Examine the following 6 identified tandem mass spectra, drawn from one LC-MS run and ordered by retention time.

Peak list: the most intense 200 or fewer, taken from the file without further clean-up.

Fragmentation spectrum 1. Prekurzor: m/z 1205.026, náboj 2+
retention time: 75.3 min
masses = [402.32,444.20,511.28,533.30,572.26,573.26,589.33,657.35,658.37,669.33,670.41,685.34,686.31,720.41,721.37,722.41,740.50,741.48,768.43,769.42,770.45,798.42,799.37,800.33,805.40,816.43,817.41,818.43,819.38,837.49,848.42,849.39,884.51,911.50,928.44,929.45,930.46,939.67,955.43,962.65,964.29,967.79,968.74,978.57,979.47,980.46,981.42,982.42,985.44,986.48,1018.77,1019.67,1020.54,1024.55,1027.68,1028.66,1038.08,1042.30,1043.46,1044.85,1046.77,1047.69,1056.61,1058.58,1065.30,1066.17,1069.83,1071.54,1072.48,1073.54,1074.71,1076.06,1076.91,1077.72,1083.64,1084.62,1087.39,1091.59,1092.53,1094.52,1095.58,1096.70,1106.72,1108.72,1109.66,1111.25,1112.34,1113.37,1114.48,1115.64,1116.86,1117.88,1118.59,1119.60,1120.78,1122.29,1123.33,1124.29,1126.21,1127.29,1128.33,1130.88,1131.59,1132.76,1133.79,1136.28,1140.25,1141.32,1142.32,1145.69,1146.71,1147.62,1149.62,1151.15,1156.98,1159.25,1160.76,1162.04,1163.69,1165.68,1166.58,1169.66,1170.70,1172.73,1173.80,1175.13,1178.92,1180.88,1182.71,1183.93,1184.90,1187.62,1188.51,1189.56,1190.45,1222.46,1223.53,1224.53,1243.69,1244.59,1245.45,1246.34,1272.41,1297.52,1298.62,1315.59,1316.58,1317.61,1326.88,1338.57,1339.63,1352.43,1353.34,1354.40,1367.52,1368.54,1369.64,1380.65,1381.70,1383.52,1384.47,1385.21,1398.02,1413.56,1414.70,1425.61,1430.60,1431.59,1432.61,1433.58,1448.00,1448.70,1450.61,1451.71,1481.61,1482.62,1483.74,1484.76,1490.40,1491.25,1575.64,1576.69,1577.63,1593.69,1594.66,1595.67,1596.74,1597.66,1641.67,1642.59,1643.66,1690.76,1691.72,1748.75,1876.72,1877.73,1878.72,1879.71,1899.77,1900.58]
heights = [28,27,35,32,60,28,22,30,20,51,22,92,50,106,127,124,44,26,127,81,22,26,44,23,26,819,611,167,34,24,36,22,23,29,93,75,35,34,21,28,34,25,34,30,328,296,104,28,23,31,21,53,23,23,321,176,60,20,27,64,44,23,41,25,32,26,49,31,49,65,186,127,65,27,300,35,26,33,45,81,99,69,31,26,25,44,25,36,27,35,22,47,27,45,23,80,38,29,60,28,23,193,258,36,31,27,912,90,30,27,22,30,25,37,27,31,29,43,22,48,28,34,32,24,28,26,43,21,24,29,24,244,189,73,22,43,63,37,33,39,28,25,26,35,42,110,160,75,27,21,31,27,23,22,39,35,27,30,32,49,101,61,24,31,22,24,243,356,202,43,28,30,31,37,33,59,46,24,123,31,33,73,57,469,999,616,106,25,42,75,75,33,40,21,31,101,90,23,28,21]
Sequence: RGAPEGTVC[Carbamidomethyl]GSDGADYPGEC[Carbamidomethyl]QLL (90%)
Modified residues: carbamidomethylation on C9 and carbamidomethylation on C20; Bonds covered: 13 of 22
Peak assignments: 511.28: b5 | 533.30: y4 | 669.33: b7 | 670.41: b7 13C | 768.43: b8 | 769.42: b8 13C | 798.42: y7-H2O | 799.37: y7-NH3 | 800.33: y7-NH3 13C | 816.43: y7 | 911.50: b9-NH3 | 928.44: b9 | 979.47: y8 | 985.44: b10 | 1072.48: b11 | 1094.52: y9 | 1187.62: b12 | 1188.51: b12 13C | 1244.59: b13 | 1245.45: b13 13C | 1315.59: b14 | 1413.56: b15-NH3 | 1414.70: b15-NH3 13C | 1430.60: b15 | 1481.61: y14 | 1575.64: b16-H2O | 1576.69: b16-NH3 | 1577.63: b16-NH3 13C | 1593.69: b16 | 1641.67: y15 | 1690.76: b17 | 1691.72: b17 13C | 1876.72: b19

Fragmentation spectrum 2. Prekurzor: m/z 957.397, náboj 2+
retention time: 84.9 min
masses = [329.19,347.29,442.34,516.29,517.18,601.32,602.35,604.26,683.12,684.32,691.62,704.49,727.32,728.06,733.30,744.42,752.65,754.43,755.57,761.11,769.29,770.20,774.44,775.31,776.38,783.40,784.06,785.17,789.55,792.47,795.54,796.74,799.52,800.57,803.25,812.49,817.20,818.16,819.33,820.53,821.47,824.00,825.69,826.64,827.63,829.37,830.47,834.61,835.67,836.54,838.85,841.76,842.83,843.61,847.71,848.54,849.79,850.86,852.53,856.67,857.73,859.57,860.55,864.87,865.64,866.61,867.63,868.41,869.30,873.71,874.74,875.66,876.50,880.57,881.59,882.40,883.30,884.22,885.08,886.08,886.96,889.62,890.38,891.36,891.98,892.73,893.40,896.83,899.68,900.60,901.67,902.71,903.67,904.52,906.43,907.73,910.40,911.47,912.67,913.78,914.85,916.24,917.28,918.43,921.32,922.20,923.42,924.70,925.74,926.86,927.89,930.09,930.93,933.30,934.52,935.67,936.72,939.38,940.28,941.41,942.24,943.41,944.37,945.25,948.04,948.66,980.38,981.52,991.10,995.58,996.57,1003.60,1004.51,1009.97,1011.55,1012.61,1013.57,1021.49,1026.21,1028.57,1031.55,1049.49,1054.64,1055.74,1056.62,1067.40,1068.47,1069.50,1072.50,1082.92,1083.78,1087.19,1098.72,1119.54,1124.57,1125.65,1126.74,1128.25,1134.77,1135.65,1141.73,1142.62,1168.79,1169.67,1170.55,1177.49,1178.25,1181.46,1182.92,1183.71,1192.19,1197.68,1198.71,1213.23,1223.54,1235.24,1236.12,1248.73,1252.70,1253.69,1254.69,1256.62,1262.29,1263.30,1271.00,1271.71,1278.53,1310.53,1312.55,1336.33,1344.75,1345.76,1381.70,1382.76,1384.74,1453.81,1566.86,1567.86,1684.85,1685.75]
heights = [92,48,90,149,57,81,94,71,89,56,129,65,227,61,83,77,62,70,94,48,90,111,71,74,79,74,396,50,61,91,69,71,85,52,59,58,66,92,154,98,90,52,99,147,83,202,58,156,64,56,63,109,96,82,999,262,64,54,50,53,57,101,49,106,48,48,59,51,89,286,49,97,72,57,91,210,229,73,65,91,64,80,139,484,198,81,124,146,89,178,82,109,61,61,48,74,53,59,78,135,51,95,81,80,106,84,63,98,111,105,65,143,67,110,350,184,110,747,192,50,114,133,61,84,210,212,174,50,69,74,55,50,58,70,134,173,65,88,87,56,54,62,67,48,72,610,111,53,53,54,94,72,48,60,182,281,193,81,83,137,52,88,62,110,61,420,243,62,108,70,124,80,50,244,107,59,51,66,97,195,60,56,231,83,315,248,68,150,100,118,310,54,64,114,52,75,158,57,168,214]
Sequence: MIC[Carbamidomethyl]AGASGVSSC[Carbamidomethyl]MGDSGGPL (90%)
Modified residues: carbamidomethylation on C3 and carbamidomethylation on C12; Bonds covered: 9 of 19
Peak assignments: 602.35: y7 | 604.26: b6 | 733.30: y8 | 829.37: b9-H2O | 830.47: b9-H2O 13C | 847.71: b9 | 848.54: b9 13C | 893.40: y9 | 934.52: b10 | 935.67: b10 13C | 948.66: p-H2O++ | 980.38: y10 | 981.52: y10 13C | 1003.60: b11-H2O | 1021.49: b11 | 1049.49: y11-H2O | 1067.40: y11 | 1068.47: y11 13C | 1181.46: b12 | 1223.54: y13 | 1310.53: y14 | 1312.55: b13 | 1381.70: y15 | 1685.75: b18

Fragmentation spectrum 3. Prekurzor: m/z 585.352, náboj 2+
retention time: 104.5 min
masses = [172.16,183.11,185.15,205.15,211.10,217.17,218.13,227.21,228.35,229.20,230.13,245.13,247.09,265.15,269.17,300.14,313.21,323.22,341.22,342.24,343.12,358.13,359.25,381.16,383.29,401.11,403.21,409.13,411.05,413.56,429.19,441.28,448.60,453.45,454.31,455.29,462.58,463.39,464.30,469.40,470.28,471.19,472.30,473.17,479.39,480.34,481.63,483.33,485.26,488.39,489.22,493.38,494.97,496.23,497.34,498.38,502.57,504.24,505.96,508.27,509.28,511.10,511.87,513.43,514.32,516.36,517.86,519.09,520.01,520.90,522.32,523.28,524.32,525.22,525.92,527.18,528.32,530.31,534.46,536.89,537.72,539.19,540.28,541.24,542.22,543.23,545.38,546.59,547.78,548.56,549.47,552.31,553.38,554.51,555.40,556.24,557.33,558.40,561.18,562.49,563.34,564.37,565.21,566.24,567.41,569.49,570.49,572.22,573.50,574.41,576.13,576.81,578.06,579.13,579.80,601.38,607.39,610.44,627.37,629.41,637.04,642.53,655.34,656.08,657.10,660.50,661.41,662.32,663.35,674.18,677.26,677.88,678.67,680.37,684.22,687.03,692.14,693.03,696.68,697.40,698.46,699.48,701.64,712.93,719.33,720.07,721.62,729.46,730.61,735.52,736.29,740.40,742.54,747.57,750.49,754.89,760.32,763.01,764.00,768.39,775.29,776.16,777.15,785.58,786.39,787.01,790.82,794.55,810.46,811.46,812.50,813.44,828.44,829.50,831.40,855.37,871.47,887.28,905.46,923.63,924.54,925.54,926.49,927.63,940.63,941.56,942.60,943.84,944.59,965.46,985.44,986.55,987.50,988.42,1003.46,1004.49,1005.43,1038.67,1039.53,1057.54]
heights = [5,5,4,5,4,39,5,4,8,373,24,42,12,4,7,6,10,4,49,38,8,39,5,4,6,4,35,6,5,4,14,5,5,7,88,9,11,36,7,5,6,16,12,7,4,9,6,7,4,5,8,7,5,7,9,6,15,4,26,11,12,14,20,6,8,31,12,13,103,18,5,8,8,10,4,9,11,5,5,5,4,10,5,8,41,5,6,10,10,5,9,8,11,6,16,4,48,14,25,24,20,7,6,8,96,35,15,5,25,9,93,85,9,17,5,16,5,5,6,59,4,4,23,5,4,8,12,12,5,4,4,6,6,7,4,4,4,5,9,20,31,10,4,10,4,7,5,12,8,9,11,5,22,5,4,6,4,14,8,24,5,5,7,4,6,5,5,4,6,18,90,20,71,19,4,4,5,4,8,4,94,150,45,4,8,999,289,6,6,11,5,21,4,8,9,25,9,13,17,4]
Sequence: MLLNEKVLPL (99%)
Modified residues: none; Bonds covered: 6 of 9
Peak assignments: 217.17: a2 | 229.20: y2 | 245.13: b2 | 342.24: y3 | 358.13: b3 | 359.25: b3 13C | 454.31: b4-H2O or y8-H2O++ | 463.39: y8++ | 520.01: y9++ or b9++ | 569.49: y5 | 570.49: y5 13C | 576.13: p-H2O++ | 698.46: y6 | 699.48: y6 13C | 812.50: y7 | 813.44: y7 13C | 828.44: b7 | 829.50: b7 13C | 924.54: b8-NH3 | 925.54: y8 | 926.49: y8 13C | 941.56: b8 | 942.60: b8 13C

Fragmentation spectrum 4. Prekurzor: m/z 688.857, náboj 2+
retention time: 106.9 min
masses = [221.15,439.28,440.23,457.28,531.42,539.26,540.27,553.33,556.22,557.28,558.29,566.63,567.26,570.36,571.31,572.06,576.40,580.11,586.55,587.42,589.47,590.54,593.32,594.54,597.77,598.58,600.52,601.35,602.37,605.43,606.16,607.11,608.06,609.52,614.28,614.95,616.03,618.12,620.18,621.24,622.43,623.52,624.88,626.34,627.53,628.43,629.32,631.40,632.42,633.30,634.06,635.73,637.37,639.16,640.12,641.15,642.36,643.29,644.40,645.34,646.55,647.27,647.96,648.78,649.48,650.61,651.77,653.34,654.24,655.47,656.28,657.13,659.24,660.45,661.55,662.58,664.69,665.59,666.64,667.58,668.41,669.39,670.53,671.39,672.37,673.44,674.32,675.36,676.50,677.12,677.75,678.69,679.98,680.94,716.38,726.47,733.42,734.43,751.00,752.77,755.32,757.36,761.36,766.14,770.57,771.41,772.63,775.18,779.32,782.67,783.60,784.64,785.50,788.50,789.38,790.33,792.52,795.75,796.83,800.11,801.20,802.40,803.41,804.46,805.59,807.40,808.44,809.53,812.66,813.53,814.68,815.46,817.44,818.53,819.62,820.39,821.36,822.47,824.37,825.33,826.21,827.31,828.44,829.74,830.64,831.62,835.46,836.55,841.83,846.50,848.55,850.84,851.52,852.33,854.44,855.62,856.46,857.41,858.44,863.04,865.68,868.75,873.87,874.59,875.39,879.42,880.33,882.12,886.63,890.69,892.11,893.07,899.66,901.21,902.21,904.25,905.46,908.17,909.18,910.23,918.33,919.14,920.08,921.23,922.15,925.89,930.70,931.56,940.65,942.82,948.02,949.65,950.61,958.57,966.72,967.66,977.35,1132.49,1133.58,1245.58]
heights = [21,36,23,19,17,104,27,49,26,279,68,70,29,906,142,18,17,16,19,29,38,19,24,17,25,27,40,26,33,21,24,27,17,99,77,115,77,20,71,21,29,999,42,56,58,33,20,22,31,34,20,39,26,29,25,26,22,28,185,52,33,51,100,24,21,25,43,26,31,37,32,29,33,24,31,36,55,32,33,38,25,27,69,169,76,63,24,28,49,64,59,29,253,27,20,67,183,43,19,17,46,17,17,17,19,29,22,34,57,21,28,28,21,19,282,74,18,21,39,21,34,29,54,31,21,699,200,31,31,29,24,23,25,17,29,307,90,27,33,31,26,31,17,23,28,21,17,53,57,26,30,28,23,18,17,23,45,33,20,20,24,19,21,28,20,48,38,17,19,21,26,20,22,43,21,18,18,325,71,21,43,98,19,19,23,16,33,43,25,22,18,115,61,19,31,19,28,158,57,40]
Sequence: ALGTN[Deamidated]VSYPNNLL (90%)
Modified residues: deamidation on N5; Bonds covered: 5 of 12
Peak assignments: 539.26: b6-H2O | 553.33: y5-NH3 | 557.28: b6 | 558.29: b6 13C | 570.36: y5 | 571.31: y5 13C | 626.34: b7-H2O | 644.40: b7 | 645.34: b7 13C | 679.98: p-H2O++ | 733.42: y6 | 734.43: y6 13C | 789.38: b8-H2O | 803.41: y7-NH3 | 804.46: y7-NH3 13C | 807.40: b8 | 808.44: b8 13C | 820.39: y7 | 821.36: y7 13C | 1132.49: b11 | 1133.58: b11 13C | 1245.58: b12

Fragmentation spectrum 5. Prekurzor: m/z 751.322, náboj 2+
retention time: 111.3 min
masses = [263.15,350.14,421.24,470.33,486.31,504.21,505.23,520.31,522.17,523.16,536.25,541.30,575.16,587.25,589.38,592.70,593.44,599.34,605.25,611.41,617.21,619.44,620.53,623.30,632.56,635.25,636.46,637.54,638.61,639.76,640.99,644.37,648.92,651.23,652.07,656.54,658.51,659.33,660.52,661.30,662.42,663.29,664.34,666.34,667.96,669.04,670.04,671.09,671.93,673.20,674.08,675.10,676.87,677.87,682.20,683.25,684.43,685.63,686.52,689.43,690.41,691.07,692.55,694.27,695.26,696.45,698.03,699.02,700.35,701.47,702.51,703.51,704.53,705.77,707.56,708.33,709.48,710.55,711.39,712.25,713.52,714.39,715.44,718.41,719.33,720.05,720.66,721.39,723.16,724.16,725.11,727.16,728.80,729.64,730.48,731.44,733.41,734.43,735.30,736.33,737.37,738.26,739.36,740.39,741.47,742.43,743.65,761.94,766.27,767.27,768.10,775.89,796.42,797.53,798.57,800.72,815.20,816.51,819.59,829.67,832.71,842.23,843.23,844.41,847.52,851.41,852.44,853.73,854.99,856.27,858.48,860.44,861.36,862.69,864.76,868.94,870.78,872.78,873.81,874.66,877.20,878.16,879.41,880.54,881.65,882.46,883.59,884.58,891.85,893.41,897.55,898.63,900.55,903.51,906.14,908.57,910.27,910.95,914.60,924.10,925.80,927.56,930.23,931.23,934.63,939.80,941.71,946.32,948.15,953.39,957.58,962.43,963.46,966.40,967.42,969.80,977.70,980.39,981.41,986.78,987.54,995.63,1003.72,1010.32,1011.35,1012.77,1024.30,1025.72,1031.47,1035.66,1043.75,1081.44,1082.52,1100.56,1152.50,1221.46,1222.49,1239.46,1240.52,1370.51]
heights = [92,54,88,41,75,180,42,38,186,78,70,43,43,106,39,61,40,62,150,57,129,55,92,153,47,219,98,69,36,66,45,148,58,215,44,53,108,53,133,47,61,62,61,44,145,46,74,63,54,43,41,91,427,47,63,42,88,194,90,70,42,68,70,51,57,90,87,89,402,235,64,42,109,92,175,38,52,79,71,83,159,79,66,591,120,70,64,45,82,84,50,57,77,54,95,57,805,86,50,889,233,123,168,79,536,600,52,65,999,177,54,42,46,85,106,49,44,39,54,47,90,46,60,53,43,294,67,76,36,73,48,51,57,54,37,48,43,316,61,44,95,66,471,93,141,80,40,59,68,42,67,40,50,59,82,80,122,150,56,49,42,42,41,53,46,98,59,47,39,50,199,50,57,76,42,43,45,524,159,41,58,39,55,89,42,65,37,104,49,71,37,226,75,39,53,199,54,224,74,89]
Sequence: SFDATTLDDN[Deamidated]GTML (95%)
Modified residues: deamidation on N10; Bonds covered: 8 of 13
Peak assignments: 263.15: y2 | 350.14: b3 | 421.24: y4 or b4 | 504.21: b5-H2O | 505.23: b5-H2O 13C | 522.17: b5 | 523.16: b5 13C | 536.25: y5 | 605.25: b6-H2O | 623.30: b6 | 651.23: y6 | 652.07: y6 13C | 718.41: b7-H2O | 719.33: b7-H2O 13C | 736.33: b7 | 737.37: b7 13C | 742.43: p-H2O++ | 766.27: y7 | 767.27: y7 13C | 851.41: b8 | 852.44: b8 13C | 861.36: y8-H2O | 879.41: y8 | 880.54: y8 13C | 962.43: y9-H2O | 966.40: b9 | 967.42: b9 13C | 980.39: y9 | 981.41: y9 13C | 1081.44: y10 or b10 | 1152.50: y11 | 1221.46: b12-H2O | 1239.46: b12 | 1240.52: b12 13C | 1370.51: b13

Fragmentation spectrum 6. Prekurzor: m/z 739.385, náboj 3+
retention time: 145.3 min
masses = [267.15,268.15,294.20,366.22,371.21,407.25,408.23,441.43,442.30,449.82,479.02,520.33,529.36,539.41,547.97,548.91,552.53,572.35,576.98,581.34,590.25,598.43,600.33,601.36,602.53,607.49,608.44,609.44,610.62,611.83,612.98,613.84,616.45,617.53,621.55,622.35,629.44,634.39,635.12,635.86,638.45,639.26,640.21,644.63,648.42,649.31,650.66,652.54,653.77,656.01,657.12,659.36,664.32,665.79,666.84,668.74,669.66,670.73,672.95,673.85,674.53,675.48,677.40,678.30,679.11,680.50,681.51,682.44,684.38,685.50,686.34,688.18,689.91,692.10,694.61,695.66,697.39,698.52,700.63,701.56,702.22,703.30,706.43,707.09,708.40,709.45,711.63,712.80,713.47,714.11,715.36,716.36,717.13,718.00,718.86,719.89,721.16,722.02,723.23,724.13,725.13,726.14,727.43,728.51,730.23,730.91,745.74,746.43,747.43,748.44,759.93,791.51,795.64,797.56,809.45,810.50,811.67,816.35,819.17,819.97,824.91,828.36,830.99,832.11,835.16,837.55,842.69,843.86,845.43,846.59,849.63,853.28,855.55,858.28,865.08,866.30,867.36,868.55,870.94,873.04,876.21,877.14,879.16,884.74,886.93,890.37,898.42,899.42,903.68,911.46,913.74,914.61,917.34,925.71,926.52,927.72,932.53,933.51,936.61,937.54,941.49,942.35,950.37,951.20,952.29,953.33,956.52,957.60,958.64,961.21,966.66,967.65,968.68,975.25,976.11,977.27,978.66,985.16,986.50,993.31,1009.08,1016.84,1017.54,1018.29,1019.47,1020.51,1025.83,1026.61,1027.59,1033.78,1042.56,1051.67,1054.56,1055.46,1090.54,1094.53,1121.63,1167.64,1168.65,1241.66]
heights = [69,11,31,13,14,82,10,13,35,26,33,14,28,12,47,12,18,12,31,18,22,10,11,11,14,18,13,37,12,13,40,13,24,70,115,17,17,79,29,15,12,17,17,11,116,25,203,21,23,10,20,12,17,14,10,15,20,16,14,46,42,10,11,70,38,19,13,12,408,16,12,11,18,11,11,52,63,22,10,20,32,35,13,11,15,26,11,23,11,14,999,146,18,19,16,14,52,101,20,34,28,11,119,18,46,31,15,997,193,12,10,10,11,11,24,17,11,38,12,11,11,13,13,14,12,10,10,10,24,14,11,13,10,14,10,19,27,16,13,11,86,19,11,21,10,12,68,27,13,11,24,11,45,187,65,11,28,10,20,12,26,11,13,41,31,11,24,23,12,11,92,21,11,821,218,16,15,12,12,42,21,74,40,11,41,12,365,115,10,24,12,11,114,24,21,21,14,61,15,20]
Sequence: VRDLNDNAPVFPDPSIVVTF isolated at M+1 (90%)
Modified residues: none; Bonds covered: 8 of 19
Peak assignments: 267.15: y2 | 621.55: b11++ | 727.43: b13++ | 876.21: b16++ | 898.42: b8 | 899.42: b8 13C | 925.71: b17++ | 956.52: y9-H2O | 975.25: b18++ | 1025.83: b19++ | 1094.53: b10 | 1241.66: b11

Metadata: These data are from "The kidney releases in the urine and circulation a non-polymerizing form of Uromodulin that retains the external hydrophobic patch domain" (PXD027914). Species: Homo sapiens. Conditions of this sample: method: Orbitrap Fusion Lumos, chymotrypsin digest, CID. The protein sample was treated with chymotrypsin for digestion. Frag. method: CID. MS2 resolution: low (0.5 m/z tolerance).